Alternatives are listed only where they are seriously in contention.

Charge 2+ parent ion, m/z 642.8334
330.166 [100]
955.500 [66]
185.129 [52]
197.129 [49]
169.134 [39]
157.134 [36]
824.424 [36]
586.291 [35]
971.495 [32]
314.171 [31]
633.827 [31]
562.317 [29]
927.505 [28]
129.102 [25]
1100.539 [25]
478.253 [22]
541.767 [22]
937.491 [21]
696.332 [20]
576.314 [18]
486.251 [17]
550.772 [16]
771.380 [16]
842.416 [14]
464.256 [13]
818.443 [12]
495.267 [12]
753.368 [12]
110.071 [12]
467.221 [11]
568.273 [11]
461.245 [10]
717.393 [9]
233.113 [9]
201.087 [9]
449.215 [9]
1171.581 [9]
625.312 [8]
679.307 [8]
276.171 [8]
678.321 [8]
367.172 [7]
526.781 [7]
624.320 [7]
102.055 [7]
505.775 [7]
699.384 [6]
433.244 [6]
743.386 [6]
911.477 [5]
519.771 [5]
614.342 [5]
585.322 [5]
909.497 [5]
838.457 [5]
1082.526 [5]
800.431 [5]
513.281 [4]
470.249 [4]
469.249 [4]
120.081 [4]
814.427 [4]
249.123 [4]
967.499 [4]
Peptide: LAEFKQTHPVD
Reliability: almost certain
Other contenders: none
Molecular formula: C58H89N15O18 | Monoisotopic mass: 1283.6510 Da | Bond coverage: 10 of 10 | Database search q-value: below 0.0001 | Protein: Lipoprotein (Amuc_1486, B2UL35) | Residues: 143-153 | Species: Akkermansia muciniphila | Measured neutral mass: 1283.652 Da | Order not shown by the fragments: none
Peak assignments:
y2: 233.113
y3: 330.166
y4: 467.221
y5: 568.273
y6: 696.332
y7: 824.424
y8: 971.495
y8²⁺: 486.251
y9: 1100.539
y9²⁺: 550.772
y10: 1171.581
y10²⁺: 586.291
b2: 185.129
b3: 314.171
b6: 717.393
b7: 818.443
b8: 955.500
b8²⁺: 478.253
b9²⁺: 526.781
b10²⁺: 576.314
y4-H2O: 449.215
y6-H2O: 678.321
y6-NH3: 679.307
y9-H2O: 1082.526
y9-H2O²⁺: 541.767
b6-H2O: 699.384
b7-H2O: 800.431
b8-H2O: 937.491
b8-H2O²⁺: 469.249
a2: 157.134
a8: 927.505
parent-H2O²⁺: 633.827
internal PV-CO: 169.134
internal PV: 197.129
internal AE: 201.087
internal FK: 276.171
internal QTH: 367.172
internal KQTH: 495.267
immonium E: 102.055
immonium H: 110.071
immonium F: 120.081

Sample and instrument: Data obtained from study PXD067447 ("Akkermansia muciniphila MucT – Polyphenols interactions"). organism=Akkermansia muciniphila ATCC BAA-835. Sample conditions: strain: MucT (ATCC BAA-835); material: cells; medium: basal medium; treatment: vehicle control; time: 12 h. Cleavage enzyme: trypsin. Fragmentation: HCD; instrument: Orbitrap Exploris 480.